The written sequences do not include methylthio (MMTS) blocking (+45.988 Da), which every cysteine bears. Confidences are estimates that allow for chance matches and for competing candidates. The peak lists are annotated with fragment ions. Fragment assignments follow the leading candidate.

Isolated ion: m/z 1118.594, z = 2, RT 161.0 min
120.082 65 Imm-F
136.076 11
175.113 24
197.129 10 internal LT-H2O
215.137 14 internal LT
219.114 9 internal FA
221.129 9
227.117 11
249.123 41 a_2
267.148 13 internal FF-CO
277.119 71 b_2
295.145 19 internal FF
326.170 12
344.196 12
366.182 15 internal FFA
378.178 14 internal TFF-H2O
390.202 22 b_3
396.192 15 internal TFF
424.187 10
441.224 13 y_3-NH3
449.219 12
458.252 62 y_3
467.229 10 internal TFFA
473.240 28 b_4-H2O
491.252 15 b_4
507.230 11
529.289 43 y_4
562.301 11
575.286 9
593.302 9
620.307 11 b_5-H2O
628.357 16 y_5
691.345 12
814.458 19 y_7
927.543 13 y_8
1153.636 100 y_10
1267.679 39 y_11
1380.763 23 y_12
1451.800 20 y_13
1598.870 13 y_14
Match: FELTFFALNPELSVVAPWR [confident, 99%]
Molecular formula: C109H158N24O27
Bonds covered: 13 of 18
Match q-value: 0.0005
Order not fixed by the main ion series: F1-E2, P10-E11, S13-V14, P17-R19

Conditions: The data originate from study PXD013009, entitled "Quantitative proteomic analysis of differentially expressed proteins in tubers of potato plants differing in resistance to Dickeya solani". Sample origin: Solanum tuberosum. The sample: material: tuber tissue. Protease used: trypsin. The data come from Q Exactive.